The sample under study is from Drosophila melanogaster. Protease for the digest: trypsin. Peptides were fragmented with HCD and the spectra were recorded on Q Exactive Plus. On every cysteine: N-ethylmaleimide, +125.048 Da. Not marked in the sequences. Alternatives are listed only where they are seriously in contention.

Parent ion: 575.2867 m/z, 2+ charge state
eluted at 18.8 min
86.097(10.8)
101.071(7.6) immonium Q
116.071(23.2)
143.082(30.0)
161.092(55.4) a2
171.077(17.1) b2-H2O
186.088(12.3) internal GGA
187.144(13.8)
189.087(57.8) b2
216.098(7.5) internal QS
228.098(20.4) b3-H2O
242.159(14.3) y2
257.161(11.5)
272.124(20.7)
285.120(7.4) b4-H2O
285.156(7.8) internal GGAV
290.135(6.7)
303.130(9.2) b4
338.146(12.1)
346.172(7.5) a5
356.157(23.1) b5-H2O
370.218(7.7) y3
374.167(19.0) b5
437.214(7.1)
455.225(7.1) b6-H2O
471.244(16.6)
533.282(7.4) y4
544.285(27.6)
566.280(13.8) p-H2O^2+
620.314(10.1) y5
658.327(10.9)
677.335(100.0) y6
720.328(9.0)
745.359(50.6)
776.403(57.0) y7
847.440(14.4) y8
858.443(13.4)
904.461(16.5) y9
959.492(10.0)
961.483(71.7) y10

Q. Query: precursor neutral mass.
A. Subtract 1.00728 from the m/z and multiply the result by 2: 1148.559 Da.

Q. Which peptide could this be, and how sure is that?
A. STGGAVGSYQSK[Label:13C(6)15N(2)] [99%]

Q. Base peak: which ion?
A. That's y6 at m/z 677.335, in other words the last 6 residues (GSYQSK), charge 1+.

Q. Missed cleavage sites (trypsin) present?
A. None present.

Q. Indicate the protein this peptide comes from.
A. EG:22E5.5 protein (EG:22E5.5, Q7K7B5), residues 93 to 104.

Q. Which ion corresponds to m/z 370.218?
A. The peak at m/z 370.218 is assigned to y3, which represents the last 3 residues (QSK), charge 1+.